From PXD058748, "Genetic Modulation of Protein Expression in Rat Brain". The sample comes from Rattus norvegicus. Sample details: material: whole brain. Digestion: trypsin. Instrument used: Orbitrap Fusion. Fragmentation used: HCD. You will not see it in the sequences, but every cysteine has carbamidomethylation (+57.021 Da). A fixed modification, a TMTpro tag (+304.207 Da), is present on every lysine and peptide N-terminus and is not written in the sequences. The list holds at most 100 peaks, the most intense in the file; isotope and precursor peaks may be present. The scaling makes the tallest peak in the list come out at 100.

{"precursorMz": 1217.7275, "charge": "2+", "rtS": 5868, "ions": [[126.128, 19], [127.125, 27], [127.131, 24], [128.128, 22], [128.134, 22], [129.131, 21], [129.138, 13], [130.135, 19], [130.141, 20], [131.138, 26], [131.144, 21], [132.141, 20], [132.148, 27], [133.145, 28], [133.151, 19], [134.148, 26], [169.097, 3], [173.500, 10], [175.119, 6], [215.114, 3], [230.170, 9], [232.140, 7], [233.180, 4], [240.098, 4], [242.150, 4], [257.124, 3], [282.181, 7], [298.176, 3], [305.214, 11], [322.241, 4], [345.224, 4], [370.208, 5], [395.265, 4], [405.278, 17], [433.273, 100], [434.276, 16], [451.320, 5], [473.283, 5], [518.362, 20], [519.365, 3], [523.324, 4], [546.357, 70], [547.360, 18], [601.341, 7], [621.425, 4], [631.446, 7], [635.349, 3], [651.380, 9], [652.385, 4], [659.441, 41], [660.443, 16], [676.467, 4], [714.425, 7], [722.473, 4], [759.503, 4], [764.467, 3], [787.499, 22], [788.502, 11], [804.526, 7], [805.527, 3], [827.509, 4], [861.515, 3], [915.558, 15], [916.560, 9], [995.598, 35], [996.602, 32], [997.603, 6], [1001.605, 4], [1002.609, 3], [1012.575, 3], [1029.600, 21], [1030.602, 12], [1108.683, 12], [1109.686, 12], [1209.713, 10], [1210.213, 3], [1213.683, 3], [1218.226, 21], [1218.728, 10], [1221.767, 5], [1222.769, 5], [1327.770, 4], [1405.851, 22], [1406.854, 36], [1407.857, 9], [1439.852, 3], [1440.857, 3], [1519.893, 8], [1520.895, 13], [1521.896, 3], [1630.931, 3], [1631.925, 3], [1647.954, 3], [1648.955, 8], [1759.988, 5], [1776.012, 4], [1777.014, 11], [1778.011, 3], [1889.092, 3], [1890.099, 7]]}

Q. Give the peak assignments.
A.
- tag reporter, 126.128
- tag reporter, 127.125
- tag reporter, 127.131
- tag reporter, 128.128
- tag reporter, 128.134
- tag reporter, 129.131
- tag reporter, 129.138
- tag reporter, 130.135
- tag reporter, 130.141
- tag reporter, 131.138
- tag reporter, 131.144
- tag reporter, 132.141
- tag reporter, 132.148
- tag reporter, 133.145
- tag reporter, 133.151
- tag reporter, 134.148
- int PA, 169.097
- y1, 175.119
- y2-NH3, 215.114
- y2, 232.140
- int IQ, 242.150
- int QQ, 257.124
- int LPA, 282.181
- int PSL, 298.176
- tag ion, 305.214
- y3, 345.224
- int IQQ, 370.208
- int LLPA, 395.265
- a1, 405.278
- b1, 433.273
- b1 M+1, 434.276
- y4, 473.283
- a2, 518.362
- a2 M+1, 519.365
- int PALLQ, 523.324
- b2, 546.357
- b2 M+1, 547.360
- y5, 601.341
- a3, 631.446
- b3, 659.441
- b3 M+1, 660.443
- y6, 714.425
- a4, 759.503
- b4, 787.499
- b4 M+1, 788.502
- y7, 827.509
- b5, 915.558
- b5 M+1, 916.560
- y9, 995.598
- y9 M+1, 996.602
- y9 M+2, 997.603
- a6, 1001.605
- a6 M+1, 1002.609
- b6-NH3, 1012.575
- b6, 1029.600
- b6 M+1, 1030.602
- y10, 1108.683
- y10 M+1, 1109.686
- b8, 1213.683
- y11, 1221.767
- y11 M+1, 1222.769
- y13, 1405.851
- y13 M+1, 1406.854
- y13 M+2, 1407.857
- b10, 1439.852
- b10 M+1, 1440.857
- y14, 1519.893
- y14 M+1, 1520.895
- y14 M+2, 1521.896
- y15-NH3, 1630.931
- y15-NH3 M+1, 1631.925
- y15, 1647.954
- y16, 1776.012
- y17, 1889.092

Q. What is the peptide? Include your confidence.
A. QIIQQNPSLLPALLQQIGR, 99%
Further peaks fit a co-eluting peptide: QFAPIHAEAPEFIEM[+15.9949]SVEQEILVTGIK [z=3] - y1 451.320, y3 621.425, b3 651.380, y4 722.473, b5 861.515